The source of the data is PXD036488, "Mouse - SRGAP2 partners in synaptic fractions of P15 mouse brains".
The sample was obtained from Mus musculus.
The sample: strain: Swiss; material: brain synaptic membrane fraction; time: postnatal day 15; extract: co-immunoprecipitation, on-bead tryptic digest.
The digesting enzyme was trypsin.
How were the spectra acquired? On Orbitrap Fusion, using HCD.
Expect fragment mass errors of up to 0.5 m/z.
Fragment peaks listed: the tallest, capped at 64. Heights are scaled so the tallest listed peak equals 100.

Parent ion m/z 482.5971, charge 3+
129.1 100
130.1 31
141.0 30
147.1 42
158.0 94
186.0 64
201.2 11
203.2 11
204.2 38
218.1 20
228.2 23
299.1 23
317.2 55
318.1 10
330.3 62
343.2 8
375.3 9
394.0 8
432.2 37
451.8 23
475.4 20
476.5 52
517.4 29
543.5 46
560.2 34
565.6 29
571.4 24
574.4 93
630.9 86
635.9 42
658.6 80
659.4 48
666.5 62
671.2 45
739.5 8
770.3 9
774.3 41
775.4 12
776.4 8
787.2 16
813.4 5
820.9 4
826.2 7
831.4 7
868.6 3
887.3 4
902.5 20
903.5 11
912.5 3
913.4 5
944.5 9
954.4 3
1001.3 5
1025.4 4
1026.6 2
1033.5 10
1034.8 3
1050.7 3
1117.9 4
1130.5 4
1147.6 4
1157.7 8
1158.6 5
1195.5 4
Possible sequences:
1) NAINMKDVKDLGK (prob. 99%)
Chemical formula: C61H108N18O20S
Theoretical neutral mass: 1444.7708 Da
Precursor mass error: -0.9 ppm
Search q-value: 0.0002
Protein: Synaptotagmin-1 (Syt1, P46096)
Position in protein: 99-111
Organism: Mus musculus
Measured neutral mass: 1444.769 Da
Assigned peaks: y(1) +K (147.1), y(2) +G (204.2), y(3) +L (317.2), y(4) +D (432.2), y(5) +K (560.2), y(6)^2 +V (330.3), y(7) +D (774.3), y(8) +K (902.5), y(8)^2 (451.8), y(9) +M (1033.5), y(9)^2 (517.4), y(10) +N (1147.6), y(10)^2 (574.4), y(11)^2 +I (630.9), y(12)^2 +A (666.5), b(2) +NA (186.0), b(3) +I (299.1), b(7) (787.2), b(7)^2 (394.0), y(1)-H2O (129.1), y(10)-NH3 (1130.5), b(7)-NH3 (770.3), a(2) (158.0), b(10)^2 or y(10)-H2O^2 (565.6), precursor-H2O^3 (476.5), y(7) M+1 (775.4), y(8) M+1 (903.5)